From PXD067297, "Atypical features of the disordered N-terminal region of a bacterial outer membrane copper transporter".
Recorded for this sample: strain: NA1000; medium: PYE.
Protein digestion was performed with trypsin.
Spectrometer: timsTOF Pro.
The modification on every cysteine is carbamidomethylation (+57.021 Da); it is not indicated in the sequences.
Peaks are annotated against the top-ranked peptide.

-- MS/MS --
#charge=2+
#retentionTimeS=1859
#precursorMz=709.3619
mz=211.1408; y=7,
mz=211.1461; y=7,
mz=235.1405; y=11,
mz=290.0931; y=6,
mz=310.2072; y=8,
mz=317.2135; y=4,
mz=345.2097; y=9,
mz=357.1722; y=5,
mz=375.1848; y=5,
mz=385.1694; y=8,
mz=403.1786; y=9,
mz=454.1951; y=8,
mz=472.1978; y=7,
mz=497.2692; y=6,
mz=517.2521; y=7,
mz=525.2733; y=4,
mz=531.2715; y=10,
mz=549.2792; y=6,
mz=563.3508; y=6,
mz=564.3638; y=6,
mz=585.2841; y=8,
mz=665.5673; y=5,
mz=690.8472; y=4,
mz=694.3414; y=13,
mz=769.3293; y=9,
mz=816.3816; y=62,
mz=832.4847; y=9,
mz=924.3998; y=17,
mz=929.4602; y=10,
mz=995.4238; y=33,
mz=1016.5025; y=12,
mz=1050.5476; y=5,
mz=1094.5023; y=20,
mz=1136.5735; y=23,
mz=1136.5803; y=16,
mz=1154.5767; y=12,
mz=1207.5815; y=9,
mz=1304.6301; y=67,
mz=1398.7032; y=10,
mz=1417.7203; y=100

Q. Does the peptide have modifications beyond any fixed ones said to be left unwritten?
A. No, there is none to report.

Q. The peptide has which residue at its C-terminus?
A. That is lysine (K).

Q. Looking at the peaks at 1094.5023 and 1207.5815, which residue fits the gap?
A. Gap: 113.0792 | Match: leucine or isoleucine (L/I) | Residue mass: 113.0841

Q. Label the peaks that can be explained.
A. {"y3 +PTK": 345.21, "y5 +AD": 531.27, "y6 +Y": 694.34, "y8 +DD": 924.40, "y9 +A": 995.42, "y10 +V": 1094.50, "y11 +I": 1207.58, "y12 +P": 1304.63, "b2 +IP": 211.15, "y8-17(2+)": 454.20, "parent": 1417.72, "int ADPT": 385.17}

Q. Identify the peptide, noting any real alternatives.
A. {"IPIVADDYADPTK": "99%"}